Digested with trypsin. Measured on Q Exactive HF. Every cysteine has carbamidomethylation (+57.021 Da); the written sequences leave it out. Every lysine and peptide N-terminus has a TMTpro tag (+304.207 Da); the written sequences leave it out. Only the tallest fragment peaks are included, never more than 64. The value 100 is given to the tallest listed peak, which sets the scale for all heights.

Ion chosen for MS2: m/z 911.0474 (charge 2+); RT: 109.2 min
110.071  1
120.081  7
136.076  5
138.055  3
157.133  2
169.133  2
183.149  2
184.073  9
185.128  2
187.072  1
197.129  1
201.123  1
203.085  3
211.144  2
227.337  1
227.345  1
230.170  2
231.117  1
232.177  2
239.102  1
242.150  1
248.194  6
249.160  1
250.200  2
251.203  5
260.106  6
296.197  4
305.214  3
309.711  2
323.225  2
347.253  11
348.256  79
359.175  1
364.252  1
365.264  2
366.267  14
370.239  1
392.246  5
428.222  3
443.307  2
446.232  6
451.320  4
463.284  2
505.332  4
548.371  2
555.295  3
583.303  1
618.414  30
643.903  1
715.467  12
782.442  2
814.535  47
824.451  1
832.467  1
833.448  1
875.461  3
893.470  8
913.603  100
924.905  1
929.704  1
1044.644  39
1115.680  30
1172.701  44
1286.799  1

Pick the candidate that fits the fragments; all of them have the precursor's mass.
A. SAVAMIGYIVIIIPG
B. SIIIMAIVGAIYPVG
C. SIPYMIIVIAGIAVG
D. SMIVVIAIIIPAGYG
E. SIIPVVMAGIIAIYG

Option E: SIIPVVMAGIIAIYG. Tally of matched b and y ions: 2 for A, 3 for B, 2 for C, 2 for D and 10 for E.

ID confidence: near certain, 99%
Peak identities: {"913.603": "b6", "814.535": "b5", "1172.701": "b9", "1044.644": "b7", "1115.680": "b8", "618.414": "b3", "715.467": "b4", "260.106": "MAG internal", "136.076": "immonium Y", "392.246": "b1", "505.332": "b2", "296.197": "PVV internal", "305.214": "whole tag", "203.085": "MA internal", "555.295": "PVVMAG internal", "169.133": "PV-CO internal", "183.149": "IP-CO internal", "211.144": "IP internal", "185.128": "IA internal", "157.133": "IA-CO internal", "364.252": "a1", "239.102": "y2", "197.129": "PV internal", "242.150": "AGI internal", "231.117": "VM internal", "359.175": "VMAG internal"}